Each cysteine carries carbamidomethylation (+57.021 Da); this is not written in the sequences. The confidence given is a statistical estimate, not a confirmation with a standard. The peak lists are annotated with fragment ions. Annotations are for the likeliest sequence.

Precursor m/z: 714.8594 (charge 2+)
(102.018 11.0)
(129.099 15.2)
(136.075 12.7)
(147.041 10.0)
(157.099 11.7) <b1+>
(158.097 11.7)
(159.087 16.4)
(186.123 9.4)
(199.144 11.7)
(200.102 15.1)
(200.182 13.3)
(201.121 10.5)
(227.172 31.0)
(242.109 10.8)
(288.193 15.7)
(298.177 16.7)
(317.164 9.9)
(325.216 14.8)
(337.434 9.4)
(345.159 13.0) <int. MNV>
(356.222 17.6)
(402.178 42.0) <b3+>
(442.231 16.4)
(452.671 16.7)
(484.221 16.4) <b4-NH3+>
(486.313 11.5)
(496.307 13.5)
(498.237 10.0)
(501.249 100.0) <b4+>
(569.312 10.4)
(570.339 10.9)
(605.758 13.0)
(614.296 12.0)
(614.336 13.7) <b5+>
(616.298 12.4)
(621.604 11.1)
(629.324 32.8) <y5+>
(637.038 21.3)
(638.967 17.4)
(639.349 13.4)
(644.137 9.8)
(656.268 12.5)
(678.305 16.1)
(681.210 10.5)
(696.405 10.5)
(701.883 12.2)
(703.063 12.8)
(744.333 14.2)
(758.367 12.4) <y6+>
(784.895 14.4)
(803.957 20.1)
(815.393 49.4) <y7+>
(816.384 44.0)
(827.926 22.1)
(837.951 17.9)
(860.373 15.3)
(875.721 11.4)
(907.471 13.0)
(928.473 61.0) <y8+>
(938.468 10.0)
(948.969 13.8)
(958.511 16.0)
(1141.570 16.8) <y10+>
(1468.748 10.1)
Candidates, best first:
1. (carb)-IMNVIGEPIDER	90%
PTMs: carbamylation on the N-terminus; Precursor mass error: -2.5 ppm; Cleavages seen: 7 of 11; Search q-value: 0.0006; Species: Homo sapiens; Observed mass: 1427.704 Da; Residues whose order the peaks leave open: P8-R12

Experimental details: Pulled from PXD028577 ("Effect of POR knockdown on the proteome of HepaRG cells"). The material is from Homo sapiens. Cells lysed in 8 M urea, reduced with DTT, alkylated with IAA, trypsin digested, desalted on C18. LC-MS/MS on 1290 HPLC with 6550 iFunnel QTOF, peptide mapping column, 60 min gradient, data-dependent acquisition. Sample conditions: strain: HepaRG; material: differentiated HepaRG cells. Digestion was done with trypsin. The mass spectrometer was 6550 iFunnel Q-TOF LC/MS.